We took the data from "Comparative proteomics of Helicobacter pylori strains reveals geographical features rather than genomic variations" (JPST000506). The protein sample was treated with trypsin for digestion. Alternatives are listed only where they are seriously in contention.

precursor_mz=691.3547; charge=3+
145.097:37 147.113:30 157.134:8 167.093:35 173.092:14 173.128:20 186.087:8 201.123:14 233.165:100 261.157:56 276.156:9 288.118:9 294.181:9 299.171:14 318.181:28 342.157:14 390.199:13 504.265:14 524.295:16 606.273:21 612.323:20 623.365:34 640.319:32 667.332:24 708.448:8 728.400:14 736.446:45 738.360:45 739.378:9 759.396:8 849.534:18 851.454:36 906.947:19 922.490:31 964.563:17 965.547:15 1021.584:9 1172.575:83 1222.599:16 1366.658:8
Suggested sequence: (cam)-IFGLQFHPEVIQSEEGGK, 25%; else IFGLQFH(cam)PEVIQSEEGGK, 10%
Fragment matches for the first candidate: y(11) 1172.575, y(3) 261.157, y(1) 147.113, b(2) 318.181, y(6) 606.273, GLQ internal 299.171, y(4) 390.199